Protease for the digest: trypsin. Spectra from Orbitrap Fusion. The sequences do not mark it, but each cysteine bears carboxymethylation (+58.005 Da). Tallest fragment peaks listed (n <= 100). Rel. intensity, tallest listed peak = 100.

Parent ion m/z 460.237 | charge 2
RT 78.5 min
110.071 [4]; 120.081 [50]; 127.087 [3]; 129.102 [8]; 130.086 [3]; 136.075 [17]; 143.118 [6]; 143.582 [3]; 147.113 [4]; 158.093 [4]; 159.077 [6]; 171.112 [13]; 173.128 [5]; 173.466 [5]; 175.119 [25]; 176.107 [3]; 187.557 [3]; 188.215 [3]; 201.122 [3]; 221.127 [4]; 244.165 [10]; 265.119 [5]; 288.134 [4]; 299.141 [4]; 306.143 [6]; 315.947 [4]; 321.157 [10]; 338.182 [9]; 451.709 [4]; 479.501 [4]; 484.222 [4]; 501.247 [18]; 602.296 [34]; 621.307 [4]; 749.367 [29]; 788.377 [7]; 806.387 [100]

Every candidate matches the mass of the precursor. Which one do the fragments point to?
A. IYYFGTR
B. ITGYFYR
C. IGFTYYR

Option: C; peptide: IGFTYYR.

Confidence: 0.99
Ions assigned:
- y6+, 806.39
- imm(F), 120.08
- y4+, 602.30
- y5+, 749.37
- y1+, 175.12
- y3+, 501.25
- imm(Y), 136.08
- b2+, 171.11
- y2-NH3+, 321.16
- y2+, 338.18
- y6-H2O+, 788.38
- a2+, 143.12
- internal GFT, 306.14
- internal TY, 265.12
- y3-NH3+, 484.22
- internal GFT-H2O, 288.13
- y1-NH3+, 158.09